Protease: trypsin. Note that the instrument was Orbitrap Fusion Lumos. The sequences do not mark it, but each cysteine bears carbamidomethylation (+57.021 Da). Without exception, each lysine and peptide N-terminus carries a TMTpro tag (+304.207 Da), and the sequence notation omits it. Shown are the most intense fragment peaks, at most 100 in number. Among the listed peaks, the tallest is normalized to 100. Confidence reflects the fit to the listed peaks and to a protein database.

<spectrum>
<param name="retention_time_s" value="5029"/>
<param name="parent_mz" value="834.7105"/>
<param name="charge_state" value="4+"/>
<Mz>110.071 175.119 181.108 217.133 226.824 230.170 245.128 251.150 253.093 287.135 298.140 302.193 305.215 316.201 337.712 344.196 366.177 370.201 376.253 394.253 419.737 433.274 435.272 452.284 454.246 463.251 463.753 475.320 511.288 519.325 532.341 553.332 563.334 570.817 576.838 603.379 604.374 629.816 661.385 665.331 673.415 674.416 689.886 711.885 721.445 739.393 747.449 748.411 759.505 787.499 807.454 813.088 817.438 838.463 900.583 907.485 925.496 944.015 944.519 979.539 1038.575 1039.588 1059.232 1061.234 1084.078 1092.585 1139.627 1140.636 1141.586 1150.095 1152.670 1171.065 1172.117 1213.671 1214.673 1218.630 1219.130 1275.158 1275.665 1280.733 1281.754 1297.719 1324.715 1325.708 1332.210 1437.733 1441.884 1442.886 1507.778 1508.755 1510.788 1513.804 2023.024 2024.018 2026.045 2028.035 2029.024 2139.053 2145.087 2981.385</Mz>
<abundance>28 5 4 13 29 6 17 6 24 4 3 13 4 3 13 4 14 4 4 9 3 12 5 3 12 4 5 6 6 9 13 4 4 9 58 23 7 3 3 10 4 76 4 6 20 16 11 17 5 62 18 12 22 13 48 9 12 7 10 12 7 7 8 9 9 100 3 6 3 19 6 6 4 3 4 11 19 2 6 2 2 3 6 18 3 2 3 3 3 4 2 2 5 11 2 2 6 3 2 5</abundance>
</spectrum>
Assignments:
1092.585 y16++
674.416 b4
787.499 b5
576.838 b8++
900.583 b6
110.071 imm H
253.093 internal HD
603.379 b3
721.445 y9++
1150.095 y17++
1219.130 y18++ isotope
366.177 internal LHD
532.341 b2
433.274 b1
979.539 y14++
1218.630 y18++
747.449 y6
944.519 y13++ isotope
1084.078 y16-NH3++
519.325 b7++
944.015 y13++
251.150 internal LH
1152.670 b8
1275.665 y19++ isotope
175.119 y1
759.505 a5
435.272 y3
563.334 y4
305.215 tag ion
689.886 b10++
1141.586 y17-NH3++
1442.886 y9 isotope
1441.884 y9
298.140 internal PEA
1275.158 y19++
Potential peptides: {"QVAAILHDPEASENDKYVALQFLR": "very strong"}
Modifications: only the fixed ones; Precursor error: -1.3 ppm; Share of listed intensity explained: 58%; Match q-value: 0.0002; Order taken from the database: P9-E10, S12-D15, K16-V18, A19-L20, F22-L23